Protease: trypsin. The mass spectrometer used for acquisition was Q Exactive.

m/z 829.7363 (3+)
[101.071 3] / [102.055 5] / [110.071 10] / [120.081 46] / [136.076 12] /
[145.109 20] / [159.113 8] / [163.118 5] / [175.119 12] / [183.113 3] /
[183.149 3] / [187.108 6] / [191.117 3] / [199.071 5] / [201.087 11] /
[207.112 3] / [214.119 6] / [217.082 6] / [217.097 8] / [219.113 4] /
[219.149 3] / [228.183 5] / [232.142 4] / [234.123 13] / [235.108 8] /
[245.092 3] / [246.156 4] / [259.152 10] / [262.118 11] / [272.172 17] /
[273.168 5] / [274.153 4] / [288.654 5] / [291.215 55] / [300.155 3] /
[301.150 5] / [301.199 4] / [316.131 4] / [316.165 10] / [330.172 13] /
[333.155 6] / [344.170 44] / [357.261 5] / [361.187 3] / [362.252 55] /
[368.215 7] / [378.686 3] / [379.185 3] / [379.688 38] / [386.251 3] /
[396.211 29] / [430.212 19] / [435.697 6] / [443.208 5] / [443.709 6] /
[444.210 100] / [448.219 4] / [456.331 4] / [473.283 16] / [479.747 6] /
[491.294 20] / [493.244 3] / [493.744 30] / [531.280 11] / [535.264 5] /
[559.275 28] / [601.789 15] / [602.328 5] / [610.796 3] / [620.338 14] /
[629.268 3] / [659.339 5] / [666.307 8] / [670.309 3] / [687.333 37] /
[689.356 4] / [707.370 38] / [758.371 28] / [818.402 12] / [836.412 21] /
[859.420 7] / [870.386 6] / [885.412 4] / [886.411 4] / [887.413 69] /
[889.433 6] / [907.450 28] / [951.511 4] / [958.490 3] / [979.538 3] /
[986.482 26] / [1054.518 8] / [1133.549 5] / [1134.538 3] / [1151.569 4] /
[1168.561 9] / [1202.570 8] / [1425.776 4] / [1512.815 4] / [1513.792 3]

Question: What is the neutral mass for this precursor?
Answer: The expression (m/z − 1.00728) × 3 evaluates to 2486.187 Da.

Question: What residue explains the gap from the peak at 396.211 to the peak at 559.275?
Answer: The match is tyrosine (Y): gap 163.064, residue mass 163.063.

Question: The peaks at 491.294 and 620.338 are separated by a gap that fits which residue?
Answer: For a gap of 129.044, the match is glutamate (E), with residue mass 129.043.

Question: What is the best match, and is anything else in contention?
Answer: [+144.1021]-NHYQAEVFSVNFAESEEAK[+144.1021], 0.99

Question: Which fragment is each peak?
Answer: imm. Q (101.071), imm. E (102.055), imm. H (110.071), imm. F (120.081), imm. Y (136.076), whole tag (145.109), internal SV-CO (159.113), internal SV (187.108), internal FA-CO (191.117), internal ES-H2O (199.071), internal AE (201.087), internal FS-CO (207.112), internal VN (214.119), internal ES (217.082), internal FS-H2O (217.097), internal FA (219.113), internal NF-CO (234.123), internal FS (235.108), b_1+ (259.152), internal NF (262.118), y_1+ (291.215), internal AEV (300.155), internal SVN (301.150), internal NFA (333.155), b_4++ (344.170), internal VNF (361.187), y_2+ (362.252), a_2+ (368.215), b_2-NH3+ (379.185), b_5++ (379.688), b_2+ (396.211), b_6-NH3++ (435.697), b_6++ (444.210), internal FSVN (448.219), y_3-H2O+ (473.283), y_3+ (491.294), b_7++ (493.744), a_3+ (531.280), b_3+ (559.275), b_9-H2O++ (601.789), y_4-H2O+ (602.328), b_9++ (610.796), y_4+ (620.338), a_4+ (659.339), b_4-NH3+ (670.309), b_4+ (687.333), y_5-H2O+ (689.356), y_5+ (707.370), b_5+ (758.371), y_6-H2O+ (818.402), y_6+ (836.412), a_6+ (859.420), b_6-NH3+ (870.386), b_6+ (887.413), y_7-H2O+ (889.433), y_7+ (907.450), a_7+ (958.490), b_7+ (986.482), y_8+ (1054.518), b_8+ (1133.549), y_9+ (1168.561), b_9-H2O+ (1202.570)

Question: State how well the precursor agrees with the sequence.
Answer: The theoretical m/z is 829.7392, which gives an error of -3.5 ppm.